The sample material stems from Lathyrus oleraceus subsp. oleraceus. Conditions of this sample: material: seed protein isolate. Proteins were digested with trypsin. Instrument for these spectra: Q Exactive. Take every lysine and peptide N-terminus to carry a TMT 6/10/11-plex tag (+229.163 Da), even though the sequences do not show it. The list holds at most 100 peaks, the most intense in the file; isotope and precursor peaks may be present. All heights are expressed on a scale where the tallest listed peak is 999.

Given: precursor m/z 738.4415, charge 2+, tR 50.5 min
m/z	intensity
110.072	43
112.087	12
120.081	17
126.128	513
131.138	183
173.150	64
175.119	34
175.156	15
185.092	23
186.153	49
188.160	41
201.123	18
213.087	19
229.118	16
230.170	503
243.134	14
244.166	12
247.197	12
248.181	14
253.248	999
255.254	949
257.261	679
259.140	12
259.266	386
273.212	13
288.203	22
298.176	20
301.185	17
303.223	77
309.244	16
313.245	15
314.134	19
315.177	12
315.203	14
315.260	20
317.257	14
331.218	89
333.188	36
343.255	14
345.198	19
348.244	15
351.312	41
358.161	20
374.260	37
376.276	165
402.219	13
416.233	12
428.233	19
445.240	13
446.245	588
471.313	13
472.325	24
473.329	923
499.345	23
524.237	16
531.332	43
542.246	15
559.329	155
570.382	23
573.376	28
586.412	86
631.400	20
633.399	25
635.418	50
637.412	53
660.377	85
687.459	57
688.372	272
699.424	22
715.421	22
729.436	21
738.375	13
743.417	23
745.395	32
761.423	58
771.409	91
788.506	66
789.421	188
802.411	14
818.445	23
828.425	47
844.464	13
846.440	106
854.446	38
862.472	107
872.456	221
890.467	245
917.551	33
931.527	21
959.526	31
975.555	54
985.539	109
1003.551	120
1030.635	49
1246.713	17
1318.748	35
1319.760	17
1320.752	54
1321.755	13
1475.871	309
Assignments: 376.276 y1 | 473.329 y2 | 586.412 y3 | 687.459 y4 | 788.506 y5 | 917.551 y6 | 1030.635 y7 | 331.218 b1 | 446.245 b2 | 559.329 b3 | 688.372 b4 | 789.421 b5 | 890.467 b6 | 1003.551 b7 | 428.233 b2-H2O | 771.409 b5-H2O | 872.456 b6-H2O | 985.539 b7-H2O | 303.223 a1 | 531.332 a3 | 660.377 a4 | 761.423 a5 | 862.472 a6 | 975.555 a7 | 729.436 precursor-H2O^2+ | 1475.871 precursor | 358.161 internal-DLE | 230.170 cleaved tag | 126.128 reporter | 131.138 reporter
Putative peptide: TDLETTLPK
Certainty: high
Chemical formula: C60[13C]8H116N12[15N]2O21
Calculated mass: 1474.8649 Da
Error: +2.4 ppm
Intensity explained: 54%
Neutral mass: 1474.868 Da
Residues the ladder does not order: none